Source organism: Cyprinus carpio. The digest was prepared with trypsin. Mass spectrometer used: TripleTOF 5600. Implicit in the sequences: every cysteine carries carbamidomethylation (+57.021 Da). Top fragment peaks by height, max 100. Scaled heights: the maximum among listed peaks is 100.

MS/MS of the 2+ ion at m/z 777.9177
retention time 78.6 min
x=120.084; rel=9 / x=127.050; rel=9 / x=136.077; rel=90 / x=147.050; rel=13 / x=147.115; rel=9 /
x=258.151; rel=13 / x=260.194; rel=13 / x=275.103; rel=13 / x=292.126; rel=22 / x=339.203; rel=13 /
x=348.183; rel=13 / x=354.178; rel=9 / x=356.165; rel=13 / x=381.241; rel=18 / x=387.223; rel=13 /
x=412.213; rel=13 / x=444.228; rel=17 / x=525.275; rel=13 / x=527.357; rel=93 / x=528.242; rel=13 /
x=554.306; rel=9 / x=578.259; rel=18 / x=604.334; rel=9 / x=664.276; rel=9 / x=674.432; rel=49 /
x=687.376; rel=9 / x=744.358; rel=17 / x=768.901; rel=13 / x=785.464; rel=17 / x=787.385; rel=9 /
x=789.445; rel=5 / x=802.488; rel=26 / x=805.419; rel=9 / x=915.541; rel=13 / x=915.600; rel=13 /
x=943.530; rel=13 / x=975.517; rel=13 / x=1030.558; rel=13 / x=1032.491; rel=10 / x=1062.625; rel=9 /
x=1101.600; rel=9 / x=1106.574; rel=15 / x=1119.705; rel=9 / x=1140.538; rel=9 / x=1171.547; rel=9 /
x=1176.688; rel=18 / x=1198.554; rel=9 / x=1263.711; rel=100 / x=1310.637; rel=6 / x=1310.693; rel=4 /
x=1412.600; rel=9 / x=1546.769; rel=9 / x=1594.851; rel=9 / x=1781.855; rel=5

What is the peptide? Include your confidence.
YQSGGFIQFPGLLK
How sure: 0.99
Other possibilities: -

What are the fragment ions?
136.077	imm. Y
147.115	y1
260.194	y2
275.103	b2-NH3
292.126	b2
527.357	y5
674.432	y6
687.376	y13-H2O²⁺
768.901	precursor-H2O²⁺
785.464	y7-NH3
802.488	y7
1062.625	y9
1176.688	y11
1263.711	y12